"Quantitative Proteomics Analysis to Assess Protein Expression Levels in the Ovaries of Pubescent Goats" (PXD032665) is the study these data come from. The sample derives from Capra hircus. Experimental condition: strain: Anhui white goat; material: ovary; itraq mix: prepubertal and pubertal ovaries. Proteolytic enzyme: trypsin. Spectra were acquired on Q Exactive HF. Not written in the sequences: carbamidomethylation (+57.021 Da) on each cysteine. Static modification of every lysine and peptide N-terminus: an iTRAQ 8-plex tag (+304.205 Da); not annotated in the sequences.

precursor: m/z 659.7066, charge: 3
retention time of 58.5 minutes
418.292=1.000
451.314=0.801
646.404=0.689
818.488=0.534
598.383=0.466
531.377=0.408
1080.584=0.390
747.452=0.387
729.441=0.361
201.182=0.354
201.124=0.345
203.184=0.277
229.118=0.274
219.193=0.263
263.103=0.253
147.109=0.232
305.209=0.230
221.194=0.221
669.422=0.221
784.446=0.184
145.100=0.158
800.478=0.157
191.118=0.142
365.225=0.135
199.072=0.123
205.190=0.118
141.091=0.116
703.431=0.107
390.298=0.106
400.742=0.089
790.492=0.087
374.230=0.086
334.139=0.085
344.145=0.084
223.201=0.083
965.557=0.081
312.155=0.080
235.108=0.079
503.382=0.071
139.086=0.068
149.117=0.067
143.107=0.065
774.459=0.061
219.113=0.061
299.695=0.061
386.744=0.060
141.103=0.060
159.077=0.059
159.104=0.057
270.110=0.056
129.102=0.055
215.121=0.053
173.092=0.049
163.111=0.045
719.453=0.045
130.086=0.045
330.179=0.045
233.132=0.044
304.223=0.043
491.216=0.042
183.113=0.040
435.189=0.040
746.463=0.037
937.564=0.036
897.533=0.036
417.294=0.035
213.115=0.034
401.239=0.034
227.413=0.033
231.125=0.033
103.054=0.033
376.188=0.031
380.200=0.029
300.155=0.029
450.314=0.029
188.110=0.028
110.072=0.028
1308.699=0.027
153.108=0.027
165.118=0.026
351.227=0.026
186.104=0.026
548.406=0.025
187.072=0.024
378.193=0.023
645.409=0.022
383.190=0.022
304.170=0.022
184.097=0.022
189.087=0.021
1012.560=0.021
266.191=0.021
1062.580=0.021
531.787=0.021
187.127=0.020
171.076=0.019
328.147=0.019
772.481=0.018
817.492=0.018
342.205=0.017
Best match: LLDTAFDLDAFK
Confidence: 99%
Molecular formula: C78[13C]14H145N19[15N]2O26
Monoisotopic mass: 1976.1080 Da
Precursor error: -5.1 ppm
Share of listed intensity explained: 65%
Backbone bonds with an ion: 11 of 11
Protein's organism: Capra hircus
Neutral mass: 1976.098 Da
Ion assignments:
DA-28 internal: 159.077
TA internal: 173.092
DA internal: 187.072
AF-28 internal: 191.118
LD-28 internal: 201.124
AF internal: 219.113
LD internal: 229.118
FD-28 internal: 235.108
FD internal: 263.103
y_2^2: 299.695
LDA internal: 300.155
cleaved tag: 305.209
AFD internal: 334.139
DLD internal: 344.145
a_1: 390.298
b_1: 418.292
y_1: 451.314
a_2: 503.382
b_2: 531.377
y_2: 598.383
b_3: 646.404
y_3: 669.422
a_4: 719.453
b_4-18: 729.441
b_4: 747.452
y_4: 784.446
a_5: 790.492
b_5-18: 800.478
b_5: 818.488
y_5: 897.533
a_6: 937.564
b_6: 965.557
y_6: 1012.560
b_7-18: 1062.580
b_7: 1080.584
b_9: 1308.699